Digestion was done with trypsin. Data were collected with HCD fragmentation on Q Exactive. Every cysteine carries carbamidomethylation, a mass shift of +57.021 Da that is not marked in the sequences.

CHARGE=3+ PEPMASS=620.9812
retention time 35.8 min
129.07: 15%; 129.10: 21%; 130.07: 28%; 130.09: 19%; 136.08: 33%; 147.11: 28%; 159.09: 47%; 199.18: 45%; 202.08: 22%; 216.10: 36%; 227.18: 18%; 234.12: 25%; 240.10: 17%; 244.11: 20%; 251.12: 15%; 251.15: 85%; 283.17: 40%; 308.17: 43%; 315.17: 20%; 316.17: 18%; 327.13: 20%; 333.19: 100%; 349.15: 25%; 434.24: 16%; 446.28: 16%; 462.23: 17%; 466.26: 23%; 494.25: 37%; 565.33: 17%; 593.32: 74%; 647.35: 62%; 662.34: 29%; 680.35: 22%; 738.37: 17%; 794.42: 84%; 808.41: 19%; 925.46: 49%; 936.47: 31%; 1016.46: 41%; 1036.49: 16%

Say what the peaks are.
147.11	y1 +K
333.19	y2 +W
446.28	y3 +I
647.35	y5 +SN
794.42	y6 +F
925.46	y7 +M
251.15	b2 +LH
308.17	b3 +G
494.25	b4 +W
593.32	b5 +V
680.35	b6 +S
808.41	b7 +Q
936.47	b8 +Q
129.10	y1-H2O
130.09	y1-NH3
316.17	y2-NH3
1036.49	y8-NH3
662.34	b6-H2O
466.26	a4
565.33	a5
202.08	internal SN
216.10	internal SQ
244.11	internal GW
315.17	internal VSQ
349.15	internal FSN
462.23	internal FSNI
159.09	Imm-W

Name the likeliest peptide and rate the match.
LHGWVSQQMFSNIWK - 99%